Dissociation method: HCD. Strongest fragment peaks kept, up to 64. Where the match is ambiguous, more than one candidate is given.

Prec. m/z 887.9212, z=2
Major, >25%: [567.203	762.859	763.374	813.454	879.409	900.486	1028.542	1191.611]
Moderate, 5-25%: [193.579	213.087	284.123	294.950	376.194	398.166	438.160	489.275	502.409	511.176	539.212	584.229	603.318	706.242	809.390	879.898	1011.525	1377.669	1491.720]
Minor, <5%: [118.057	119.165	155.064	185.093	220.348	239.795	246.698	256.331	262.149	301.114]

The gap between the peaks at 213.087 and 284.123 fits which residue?
The difference is 71.036, which corresponds to alanine (A), residue mass 71.037.

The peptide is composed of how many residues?
Peptide length = 16 residues.

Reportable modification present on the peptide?
No, none.

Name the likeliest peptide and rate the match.
  PDANGEYQSPINLNSR (confident, 99%)

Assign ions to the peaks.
{"813.45": "y7", "900.49": "y8", "1191.61": "y10", "1028.54": "y9", "567.20": "b6-NH3", "879.41": "prec-NH3++", "584.23": "b6", "284.12": "b3", "1377.67": "y12", "213.09": "b2", "603.32": "y5", "1491.72": "y13", "489.28": "y4", "398.17": "b4", "1011.53": "y9-NH3", "376.19": "y3", "438.16": "b5-NH3", "301.11": "DAN internal", "262.15": "y2", "185.09": "a2"}

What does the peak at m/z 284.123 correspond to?
The signal at m/z 284.123 corresponds to b3, namely the first 3 residues (PDA), charge 1+.

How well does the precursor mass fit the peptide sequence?
Compared with the calculated m/z (887.9214), the error amounts to -0.2 ppm.

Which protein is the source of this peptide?
Carbonic anhydrase-related protein (CA8, P35219), residues 42 to 57.

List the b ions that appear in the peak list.
b2, b3, b4 and b6.